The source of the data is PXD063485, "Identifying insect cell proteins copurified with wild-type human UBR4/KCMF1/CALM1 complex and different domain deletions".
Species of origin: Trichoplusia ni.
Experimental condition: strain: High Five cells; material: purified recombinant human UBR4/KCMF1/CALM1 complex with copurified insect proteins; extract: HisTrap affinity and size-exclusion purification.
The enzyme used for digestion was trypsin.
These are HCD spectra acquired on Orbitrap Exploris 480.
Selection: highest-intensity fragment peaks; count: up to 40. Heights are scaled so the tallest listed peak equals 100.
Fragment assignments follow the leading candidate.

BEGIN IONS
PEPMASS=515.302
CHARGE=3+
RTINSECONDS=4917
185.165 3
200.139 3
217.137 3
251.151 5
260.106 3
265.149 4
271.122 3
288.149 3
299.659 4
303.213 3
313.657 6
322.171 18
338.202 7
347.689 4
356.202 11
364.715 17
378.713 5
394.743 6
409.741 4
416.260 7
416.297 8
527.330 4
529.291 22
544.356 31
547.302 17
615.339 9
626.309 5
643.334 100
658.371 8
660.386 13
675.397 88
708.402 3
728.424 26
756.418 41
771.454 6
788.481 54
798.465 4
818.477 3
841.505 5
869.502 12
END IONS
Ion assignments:
  200.139 y3-NH3++
  260.106 internal MQ
  265.149 b4++
  271.122 b2-NH3
  288.149 b2
  303.213 y2
  313.657 b5-NH3++
  322.171 b5++
  338.202 y5++
  378.713 b6++
  394.743 y6++
  416.297 y3
  527.330 y4-NH3
  529.291 b4
  544.356 y4
  615.339 a5
  626.309 b5-NH3
  643.334 b5
  658.371 y5-NH3
  675.397 y5
  728.424 a6
  756.418 b6
  771.454 y6-NH3
  788.481 y6
  841.505 a7
  869.502 b7
ID: MRLQNILMQLRK [0.99]
Mods: none
Elemental formula: C66H122N22O16S2
Calculated monoisotopic mass: 1542.8851 Da
Share of listed intensity explained: 83%
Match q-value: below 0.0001
Organism: Trichoplusia ni
Measured neutral mass: 1542.884 Da
Order not fixed by the main ion series: M1-R2, L3-Q4, R11-K12